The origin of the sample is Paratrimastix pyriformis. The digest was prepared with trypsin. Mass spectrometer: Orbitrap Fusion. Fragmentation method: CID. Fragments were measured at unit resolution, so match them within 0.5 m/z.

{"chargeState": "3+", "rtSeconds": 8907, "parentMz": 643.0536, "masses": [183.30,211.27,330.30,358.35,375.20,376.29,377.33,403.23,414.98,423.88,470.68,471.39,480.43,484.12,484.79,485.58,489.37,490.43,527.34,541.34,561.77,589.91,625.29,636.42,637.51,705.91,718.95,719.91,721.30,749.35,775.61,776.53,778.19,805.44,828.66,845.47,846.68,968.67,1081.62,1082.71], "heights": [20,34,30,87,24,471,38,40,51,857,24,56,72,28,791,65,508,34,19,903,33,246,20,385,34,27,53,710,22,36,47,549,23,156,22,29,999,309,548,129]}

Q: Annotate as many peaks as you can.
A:
ion	m/z
y1 +K[TMT6plex]	376.29
y2 +I	489.37
y3 +F	636.42
y4^2+ +L	375.20
y5 +P	846.68
y5^2+	423.88
y6^2+ +L	480.43
y7^2+ +Y	561.77
b5	805.44
b6^2+ +Y	484.79
b7 +L	1081.62
b7^2+	541.34
b8^2+ +P	589.91
b10^2+ +LF	719.91
b11^2+ +I	776.53
y5-18	828.66
a1	330.30
b1 or y1-18	358.35
y1 iso1	377.33
y2 iso1	490.43
b7 iso1	1082.71

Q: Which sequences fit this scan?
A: [TMT6plex]-QFTAQYLPLFIK[TMT6plex]
Reliability: very strong
Other candidates: none close

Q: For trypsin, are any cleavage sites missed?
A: Missed cleavages: none.

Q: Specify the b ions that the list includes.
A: b5, b6, b7, b8, b10 and b11.